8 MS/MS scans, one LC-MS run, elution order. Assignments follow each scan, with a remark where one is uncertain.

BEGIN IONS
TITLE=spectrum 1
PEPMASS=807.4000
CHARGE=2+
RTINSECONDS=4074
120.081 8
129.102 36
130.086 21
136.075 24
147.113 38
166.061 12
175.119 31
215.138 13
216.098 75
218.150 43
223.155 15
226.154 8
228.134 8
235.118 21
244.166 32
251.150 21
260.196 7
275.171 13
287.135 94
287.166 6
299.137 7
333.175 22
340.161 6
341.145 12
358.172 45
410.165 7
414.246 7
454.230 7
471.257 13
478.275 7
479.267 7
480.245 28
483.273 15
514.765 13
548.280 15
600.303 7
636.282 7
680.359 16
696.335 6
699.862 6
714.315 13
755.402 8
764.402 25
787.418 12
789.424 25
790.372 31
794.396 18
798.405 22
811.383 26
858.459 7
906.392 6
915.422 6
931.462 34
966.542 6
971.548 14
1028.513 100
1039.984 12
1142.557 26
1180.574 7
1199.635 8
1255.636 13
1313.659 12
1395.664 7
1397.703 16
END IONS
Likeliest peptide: SQAALNPHNTVFDAK isolated at M+1
Reliability: very likely, 90%
Explained peaks: 147.113: y1, 218.150: y2, 333.175: y3, 480.245: y4, 680.359: y6, 794.396: y7, 931.462: y8, 1028.513: y9, 514.765: y9^2+, 1142.557: y10, 1255.636: y11, 1397.703: y13, 216.098: b2, 287.135: b3, 358.172: b4, 471.257: b5, 1395.664: b13, 129.102: y1-18, 130.086: y1-17, 340.161: b4-18, 341.145: b4-17, 454.230: b5-17, 228.134: internal LN, 235.118: internal PH, 120.081: Imm-F

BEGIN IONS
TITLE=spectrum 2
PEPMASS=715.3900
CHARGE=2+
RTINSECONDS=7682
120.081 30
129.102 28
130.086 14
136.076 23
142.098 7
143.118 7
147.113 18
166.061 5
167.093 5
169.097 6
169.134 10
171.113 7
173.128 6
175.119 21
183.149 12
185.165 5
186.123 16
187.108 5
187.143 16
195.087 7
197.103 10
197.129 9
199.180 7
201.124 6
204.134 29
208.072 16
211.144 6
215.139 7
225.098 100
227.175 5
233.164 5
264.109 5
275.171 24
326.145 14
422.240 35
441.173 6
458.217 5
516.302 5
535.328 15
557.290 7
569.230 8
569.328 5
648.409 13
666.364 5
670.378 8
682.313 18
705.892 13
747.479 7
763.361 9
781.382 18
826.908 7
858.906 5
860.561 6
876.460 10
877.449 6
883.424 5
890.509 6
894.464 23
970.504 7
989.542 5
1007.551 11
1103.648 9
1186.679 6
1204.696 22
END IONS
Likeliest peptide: SHTDQLVLIFAGK isolated at M+1
Reliability: very likely, 90%
Explained peaks: 147.113: y1, 204.134: y2, 275.171: y3, 422.240: y4, 535.328: y5, 648.409: y6, 747.479: y7, 860.561: y8, 1103.648: y10, 1204.696: y11, 225.098: b2, 326.145: b3, 441.173: b4, 569.230: b5, 682.313: b6, 781.382: b7, 894.464: b8, 1007.551: b9, 129.102: y1-18, 130.086: y1-17, 186.123: y2-18, 187.108: y2-17, 1186.679: y11-18, 876.460: b8-18, 877.449: b8-17, 989.542: b9-18, 197.103: a2, 705.892: precursor-18^2+, 199.180: internal LI-28, 227.175: internal LI, 120.081: Imm-F

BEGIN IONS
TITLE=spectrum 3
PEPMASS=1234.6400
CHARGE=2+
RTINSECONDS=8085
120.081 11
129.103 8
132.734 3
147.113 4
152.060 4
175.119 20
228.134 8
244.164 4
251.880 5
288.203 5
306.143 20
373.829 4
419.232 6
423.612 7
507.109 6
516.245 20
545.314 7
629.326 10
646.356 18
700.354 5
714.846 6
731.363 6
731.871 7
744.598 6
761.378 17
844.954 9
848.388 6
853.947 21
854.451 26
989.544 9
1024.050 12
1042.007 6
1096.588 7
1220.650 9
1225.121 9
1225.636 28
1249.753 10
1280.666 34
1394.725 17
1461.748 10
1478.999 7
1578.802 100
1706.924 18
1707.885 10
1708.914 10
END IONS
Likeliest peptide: TGFINLDKPSNPSSHEVVAWIR isolated at M+1
Reliability: very likely, 90%
Explained peaks: 175.119: y1, 288.203: y2, 545.314: y4, 1096.588: y9, 1280.666: y11, 1394.725: y12, 1578.802: y14, 1706.924: y15, 853.947: y15^2+, 306.143: b3, 419.232: b4, 646.356: b6, 761.378: b7, 844.954: y15-18^2+, 516.245: b5-17, 629.326: b6-17, 1225.121: precursor-18^2+, 1225.636: precursor-17^2+, 228.134: internal IN, 120.081: Imm-F, 854.451: y15^2+ 13C

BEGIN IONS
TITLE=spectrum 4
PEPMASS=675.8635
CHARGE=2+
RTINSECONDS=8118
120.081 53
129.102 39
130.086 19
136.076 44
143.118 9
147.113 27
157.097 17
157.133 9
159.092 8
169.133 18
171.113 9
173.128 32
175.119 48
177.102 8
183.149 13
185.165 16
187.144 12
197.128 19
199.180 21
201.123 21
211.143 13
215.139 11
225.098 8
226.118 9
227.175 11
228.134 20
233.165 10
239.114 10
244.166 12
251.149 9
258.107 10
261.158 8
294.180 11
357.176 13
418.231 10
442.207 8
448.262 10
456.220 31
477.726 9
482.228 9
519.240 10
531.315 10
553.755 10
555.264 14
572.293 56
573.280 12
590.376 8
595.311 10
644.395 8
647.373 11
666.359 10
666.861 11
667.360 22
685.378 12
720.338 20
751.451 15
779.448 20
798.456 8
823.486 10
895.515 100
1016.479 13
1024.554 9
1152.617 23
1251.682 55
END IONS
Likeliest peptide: (+42.01)-GVGAEPLLPWNR
Reliability: very likely, 90%
Explained peaks: 175.119: y1, 572.293: y4, 685.378: y5, 798.456: y6, 895.515: y7, 448.262: y7^2+, 1024.554: y8, 1152.617: y10, 1251.682: y11, 555.264: y4-17, 171.113: a2, 228.134: a3, 666.861: precursor-18^2+, 258.107: internal GAE, 357.176: internal VGAE, 159.092: Imm-W

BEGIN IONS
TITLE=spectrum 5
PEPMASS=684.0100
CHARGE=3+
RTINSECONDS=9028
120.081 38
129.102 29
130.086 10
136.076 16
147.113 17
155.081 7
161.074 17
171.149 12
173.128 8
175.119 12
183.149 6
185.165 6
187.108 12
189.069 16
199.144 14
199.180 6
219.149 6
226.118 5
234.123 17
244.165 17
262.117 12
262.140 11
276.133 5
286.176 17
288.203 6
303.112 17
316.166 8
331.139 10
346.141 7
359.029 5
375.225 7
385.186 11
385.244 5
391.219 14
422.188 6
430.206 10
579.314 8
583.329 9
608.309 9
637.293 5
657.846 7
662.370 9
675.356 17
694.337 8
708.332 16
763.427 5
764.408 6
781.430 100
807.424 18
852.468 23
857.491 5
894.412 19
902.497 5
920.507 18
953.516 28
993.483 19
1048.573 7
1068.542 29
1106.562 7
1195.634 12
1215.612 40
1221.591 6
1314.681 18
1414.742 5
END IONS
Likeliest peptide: GMNFSVVVFDTAPTGHTLR isolated at M+1
Reliability: very likely, 90%
Explained peaks: 175.119: y1, 288.203: y2, 583.329: y5, 781.430: y7, 391.219: y7^2+, 852.468: y8, 953.516: y9, 1068.542: y10, 1215.612: y11, 608.309: y11^2+, 1314.681: y12, 657.846: y12^2+, 189.069: b2, 303.112: b3, 763.427: y7-18, 764.408: y7-17, 161.074: a2, 171.149: internal VV-28, 187.108: internal SV, 199.144: internal VV, 234.123: internal NF-28, 262.117: internal NF, 286.176: internal SVV, 385.244: internal SVVV, 120.081: Imm-F

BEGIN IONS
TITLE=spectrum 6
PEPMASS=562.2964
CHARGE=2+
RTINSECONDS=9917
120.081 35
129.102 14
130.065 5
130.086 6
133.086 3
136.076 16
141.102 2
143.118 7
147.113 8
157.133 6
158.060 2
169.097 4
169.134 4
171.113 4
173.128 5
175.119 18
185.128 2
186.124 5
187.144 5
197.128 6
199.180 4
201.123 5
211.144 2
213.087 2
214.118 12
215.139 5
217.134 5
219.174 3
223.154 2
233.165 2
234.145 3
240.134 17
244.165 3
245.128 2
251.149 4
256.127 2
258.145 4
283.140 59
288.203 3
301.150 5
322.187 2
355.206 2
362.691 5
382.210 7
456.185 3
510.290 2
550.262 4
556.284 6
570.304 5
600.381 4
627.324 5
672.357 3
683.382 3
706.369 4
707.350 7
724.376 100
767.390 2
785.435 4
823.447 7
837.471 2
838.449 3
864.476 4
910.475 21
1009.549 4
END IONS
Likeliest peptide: (+43.01)-AVSVPASFFR
Reliability: near certain, 99%
Explained peaks: 175.119: y1, 322.187: y2, 556.284: y4, 627.324: y5, 724.376: y6, 362.691: y6^2+, 823.447: y7, 910.475: y8, 1009.549: y9, 214.118: b2, 301.150: b3, 706.369: y6-18, 707.350: y6-17, 283.140: b3-18, 382.210: b4-18, 186.124: a2, 141.102: internal PA-28, 169.097: internal PA, 169.134: internal VP-28, 197.128: internal VP, 256.127: internal PAS, 550.262: internal PASFF, 120.081: Imm-F

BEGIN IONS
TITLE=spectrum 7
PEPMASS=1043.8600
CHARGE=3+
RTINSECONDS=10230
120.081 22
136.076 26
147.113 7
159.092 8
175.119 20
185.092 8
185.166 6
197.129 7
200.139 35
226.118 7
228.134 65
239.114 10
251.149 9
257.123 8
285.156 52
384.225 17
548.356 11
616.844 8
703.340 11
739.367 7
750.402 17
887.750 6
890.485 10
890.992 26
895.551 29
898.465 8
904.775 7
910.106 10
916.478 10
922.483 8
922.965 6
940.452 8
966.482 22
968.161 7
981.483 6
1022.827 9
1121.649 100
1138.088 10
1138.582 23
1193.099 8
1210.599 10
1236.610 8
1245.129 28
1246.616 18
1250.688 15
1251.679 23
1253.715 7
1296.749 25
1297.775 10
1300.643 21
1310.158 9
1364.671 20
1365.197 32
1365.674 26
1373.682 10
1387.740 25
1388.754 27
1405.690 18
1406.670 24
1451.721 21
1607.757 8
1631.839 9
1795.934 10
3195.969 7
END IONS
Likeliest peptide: NLGVQQ(+0.98)SQGWVHYMIHEPEPHILLFR
Reliability: toss-up, 50%
Alternatives: NLGVQ(+0.98)QSQGWVHYMIHEPEPHILLFR, long shot, 35%
The doubt is over which residue is modified.
Explained peaks (first sequence): 175.119: y1, 548.356: y4, 895.551: y7, 1121.649: y9, 1250.688: y10, 1387.740: y11, 1245.129: y20^2+, 1373.682: y22^2+, 1451.721: y24^2+, 228.134: b2, 285.156: b3, 384.225: b4, 940.452: b16^2+, 616.844: y10-18^2+, 1193.099: y19-17^2+, 1236.610: y20-17^2+, 1300.643: y21-18^2+, 1364.671: y22-18^2+, 200.139: a2, 251.149: internal IH, 120.081: Imm-F, 136.076: Imm-Y, 159.092: Imm-W, 1388.754: y11 13C

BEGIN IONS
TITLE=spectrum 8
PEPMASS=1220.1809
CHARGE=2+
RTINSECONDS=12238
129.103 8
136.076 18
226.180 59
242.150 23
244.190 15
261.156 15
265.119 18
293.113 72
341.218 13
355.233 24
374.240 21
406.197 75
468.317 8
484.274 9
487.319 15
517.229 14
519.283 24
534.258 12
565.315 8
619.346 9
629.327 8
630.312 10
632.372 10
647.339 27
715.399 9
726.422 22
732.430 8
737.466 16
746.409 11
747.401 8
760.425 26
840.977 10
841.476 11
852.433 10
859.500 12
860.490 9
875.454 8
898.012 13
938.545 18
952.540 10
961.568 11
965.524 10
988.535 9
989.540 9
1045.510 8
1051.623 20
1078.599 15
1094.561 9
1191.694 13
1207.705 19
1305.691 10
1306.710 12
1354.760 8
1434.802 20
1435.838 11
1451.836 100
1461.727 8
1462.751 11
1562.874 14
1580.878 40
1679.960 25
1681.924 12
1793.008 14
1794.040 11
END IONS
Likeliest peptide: YQ(+0.98)LLQLVEPFGVISNHLILNK
Reliability: near certain, 99%
Explained peaks: 261.156: y2, 374.240: y3, 487.319: y4, 737.466: y6, 938.545: y8, 1051.623: y9, 1207.705: y11, 1451.836: y13, 726.422: y13^2+, 1580.878: y14, 1679.960: y15, 293.113: b2, 406.197: b3, 519.283: b4, 647.339: b5, 760.425: b6, 859.500: b7, 988.535: b8, 129.103: y1-18, 1434.802: y13-17, 1562.874: y14-18, 952.540: y17-17^2+, 629.327: b5-18, 630.312: b5-17, 841.476: b7-18, 265.119: a2, 619.346: a5, 732.430: a6, 242.150: internal LQ, 341.218: internal QLV, 355.233: internal LLQ, 468.317: internal LLQL, 484.274: internal Q(+0.98)LLQ, 136.076: Imm-Y, 989.540: b8 13C

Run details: The sample was prepared from Homo sapiens. Sample conditions: run type: fraction series; strain: HEK293; material: cells; dose: 250 µg peptide; fraction: 06. The digest was prepared with trypsin. Fragmentation method: HCD.